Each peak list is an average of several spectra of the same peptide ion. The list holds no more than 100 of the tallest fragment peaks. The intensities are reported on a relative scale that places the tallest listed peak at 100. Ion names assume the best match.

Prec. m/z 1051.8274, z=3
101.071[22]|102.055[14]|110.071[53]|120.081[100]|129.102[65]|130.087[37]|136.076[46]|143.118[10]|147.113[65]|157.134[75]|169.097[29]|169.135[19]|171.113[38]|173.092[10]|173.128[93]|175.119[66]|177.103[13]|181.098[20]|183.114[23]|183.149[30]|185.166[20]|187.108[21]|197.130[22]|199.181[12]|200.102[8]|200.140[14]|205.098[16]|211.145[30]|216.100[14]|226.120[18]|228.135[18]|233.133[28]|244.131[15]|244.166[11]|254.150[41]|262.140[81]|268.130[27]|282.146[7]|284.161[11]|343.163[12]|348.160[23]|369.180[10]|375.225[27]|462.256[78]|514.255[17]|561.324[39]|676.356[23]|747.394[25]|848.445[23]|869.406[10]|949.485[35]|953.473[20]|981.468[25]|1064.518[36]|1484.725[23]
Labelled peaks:
Imm-F: 120.081
y_2: 262.140
y_4: 462.256
y_1-18: 129.102
y_1: 147.113
y_5: 561.324
y_1-17: 130.087
y_10: 1064.518
y_9: 949.485
y_3: 375.225
y_7: 747.394
int(SLM(ox)): 348.160
y_6: 676.356
y_8: 848.445
int(PTSID): 514.255
y_2-18: 244.131
Imm-E: 102.055
b_8: 869.406
Plausible peptides:
1. CFSM(ox)ALSLM(ox)LGEAGFTPTSIDTTADVSLDK (90%)
Calculated monoisotopic mass: 3152.4604 Da; Share of listed intensity explained: 43%; From protein: Peroxiredoxin OsmC (osmC, P0C0L2)

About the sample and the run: Origin (species): Escherichia coli. Fragment ions were generated by HCD.